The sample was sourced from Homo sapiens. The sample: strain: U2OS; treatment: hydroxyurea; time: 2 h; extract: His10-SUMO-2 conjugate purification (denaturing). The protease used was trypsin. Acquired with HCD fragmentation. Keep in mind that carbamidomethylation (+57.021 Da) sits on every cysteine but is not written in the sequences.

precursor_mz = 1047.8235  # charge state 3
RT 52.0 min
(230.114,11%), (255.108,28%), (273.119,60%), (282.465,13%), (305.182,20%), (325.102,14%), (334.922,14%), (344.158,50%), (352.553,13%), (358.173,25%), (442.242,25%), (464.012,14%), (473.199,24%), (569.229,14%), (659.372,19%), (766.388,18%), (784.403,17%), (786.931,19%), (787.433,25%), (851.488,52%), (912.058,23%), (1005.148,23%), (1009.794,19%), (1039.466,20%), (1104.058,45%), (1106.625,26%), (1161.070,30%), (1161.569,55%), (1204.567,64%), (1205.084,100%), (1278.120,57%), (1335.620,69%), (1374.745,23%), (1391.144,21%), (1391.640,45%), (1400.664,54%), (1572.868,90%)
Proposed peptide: [Carbamyl]-ATGAQDFSDCCGQKPTGPGGPLIQNVHASK (90%)
Mods: carbamylation on the N-terminus
Calculated mass: 3140.4404 Da
Precursor error: +2.6 ppm
Explained intensity: 64%
Bond coverage: 12 of 29
Source protein: General transcription factor II-I repeat domain-containing protein 1 (GTF2IRD1, Q9UHL9)
Residues: 295-324
Protein's organism: Homo sapiens
Neutral mass: 3140.449 Da
Residues the ladder does not order: A1-G3, D9-K14, P15-T16, P18-G20, P21-V26, A28-K30
Matched peaks:
ion	m/z
y16	1572.87
y25^2	1335.62
y23^2	1204.57
b3	273.12
y24^2	1278.12
y22^2 M+1	1161.57
b4	344.16
y26-17^2 M+1	1391.64
y22^2	1161.07
b3-18	255.11
y10	1106.63
internal-TGAQ	358.17
y16^2 M+1	787.43
y4	442.24
y14	1374.75
y26-17^2	1391.14
y3	305.18
y13^2	659.37
y16^2	786.93
y7-17	766.39
b6-18	569.23
internal-TGA	230.11